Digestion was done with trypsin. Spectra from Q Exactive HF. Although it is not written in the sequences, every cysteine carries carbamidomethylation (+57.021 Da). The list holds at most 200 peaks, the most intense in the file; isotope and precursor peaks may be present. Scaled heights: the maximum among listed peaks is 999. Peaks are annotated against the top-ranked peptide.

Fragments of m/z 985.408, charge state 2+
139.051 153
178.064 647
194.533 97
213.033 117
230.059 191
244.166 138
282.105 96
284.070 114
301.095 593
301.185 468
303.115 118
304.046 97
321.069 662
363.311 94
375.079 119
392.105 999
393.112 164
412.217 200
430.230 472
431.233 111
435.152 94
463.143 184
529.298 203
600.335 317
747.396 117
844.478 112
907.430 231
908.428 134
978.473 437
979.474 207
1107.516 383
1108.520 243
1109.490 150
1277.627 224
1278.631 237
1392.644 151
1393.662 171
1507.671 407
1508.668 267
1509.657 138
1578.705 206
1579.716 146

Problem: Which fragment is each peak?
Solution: 244.166 [y2 +PK]; 301.185 [y3 +G]; 430.230 [y4 +E]; 529.298 [y5 +V]; 600.335 [y6 +A]; 907.430 [y8 +CF]; 978.473 [y9 +A]; 1107.516 [y10 +E]; 1277.627 [y11 +K[Acetyl]]; 1392.644 [y12 +D]; 1507.671 [y13 +D]; 1578.705 [y14 +A]; 321.069 [b2 +CC]; 392.105 [b3 +A]; 463.143 [b4 +A]; 412.217 [y4-18]; 393.112 [b3 13C]; 431.233 [y4 13C]; 908.428 [y8 13C]; 979.474 [y9 13C]; 1108.520 [y10 13C]; 1278.631 [y11 13C]; 1508.668 [y13 13C]; 1579.716 [y14 13C]

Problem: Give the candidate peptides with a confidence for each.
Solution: CCAADDK[Acetyl]EACFAVEGPK
How sure: 99%
Next best: none close

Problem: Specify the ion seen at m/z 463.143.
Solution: The ion b4 accounts for m/z 463.143: the first 4 residues (CCAA), charge 1+.

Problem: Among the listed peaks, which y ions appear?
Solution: y2, y3, y4, y5, y6, y8, y9, y10, y11, y12, y13 and y14.